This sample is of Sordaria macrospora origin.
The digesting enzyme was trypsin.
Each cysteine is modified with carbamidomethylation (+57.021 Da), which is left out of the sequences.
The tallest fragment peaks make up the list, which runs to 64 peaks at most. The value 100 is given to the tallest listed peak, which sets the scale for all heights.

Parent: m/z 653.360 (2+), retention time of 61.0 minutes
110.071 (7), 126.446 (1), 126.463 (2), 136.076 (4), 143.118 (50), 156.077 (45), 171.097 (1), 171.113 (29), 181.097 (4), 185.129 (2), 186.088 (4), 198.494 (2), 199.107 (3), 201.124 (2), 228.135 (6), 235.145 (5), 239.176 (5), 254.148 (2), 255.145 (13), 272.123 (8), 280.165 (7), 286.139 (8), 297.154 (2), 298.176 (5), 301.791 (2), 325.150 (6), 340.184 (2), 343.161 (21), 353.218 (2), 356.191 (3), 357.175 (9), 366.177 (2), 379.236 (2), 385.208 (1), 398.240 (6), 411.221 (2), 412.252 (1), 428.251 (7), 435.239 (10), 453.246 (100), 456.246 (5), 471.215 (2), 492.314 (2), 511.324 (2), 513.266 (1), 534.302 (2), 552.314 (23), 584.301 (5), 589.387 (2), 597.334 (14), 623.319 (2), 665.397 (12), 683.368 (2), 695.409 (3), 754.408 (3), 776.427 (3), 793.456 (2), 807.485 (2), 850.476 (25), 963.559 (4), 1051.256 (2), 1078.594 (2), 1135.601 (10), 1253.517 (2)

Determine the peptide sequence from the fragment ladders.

Precursor (2+) at m/z 653.360: neutral mass 1304.705 Da.

y series, C-terminal residue first, counted from water plus a proton (19.018):
y1 156.077: +137.059 = H
y2 255.145: +99.068 = V
y3 356.191: +101.046 = T
y4 453.246: +97.055 = P
y5 552.314: +99.068 = V
y6 665.397: +113.083 = L/I
y7 793.456: +128.059 = Q
y8 850.476: +57.020 = G
y9 963.559: +113.083 = L/I
y10 1078.594: +115.035 = D
y11 1135.601: +57.007 = G
Delta (MH+ - last y): 170.11 = possibly A + V, or G + L/I

We read the b series from the N-terminus, starting from a proton (1.007):
b2 171.113: +170.106 = possibly A + V, or G + L/I
b3 228.135: +57.022 = G
b4 343.161: +115.026 = D
b5 456.246: +113.085 = L/I
b6 513.266: +57.020 = G
b8 754.408: +241.142 = possibly L/I + Q

From these steps alone: [gap 170.106]GDLGQLVPTVH. L stands for leucine or isoleucine, which have the same mass.

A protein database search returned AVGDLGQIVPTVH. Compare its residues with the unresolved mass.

AV accounts for the 170.106 gap (calc. 170.106).
Peptide mass: 1304.709 Da (calculated).

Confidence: 99%
Labelled peaks:
110.071	imm(H)
143.118	a2
156.077	y1
171.113	b2
181.097	internal PT-18
186.088	internal GQ
199.107	internal PT
201.124	internal TV
228.135	b3
255.145	y2
272.123	internal VGD
280.165	internal VPT-18
286.139	internal GDL
298.176	internal VPT
325.150	b4-18
343.161	b4
356.191	y3
385.208	internal VGDL
398.240	internal GQIV
412.252	internal LGQI
428.251	a5
435.239	y4-18
453.246	y4
456.246	b5
513.266	b6
534.302	y5-18
552.314	y5
623.319	b7-18
665.397	y6
754.408	b8
776.427	y7-17
793.456	y7
850.476	y8
963.559	y9
1078.594	y10
1135.601	y11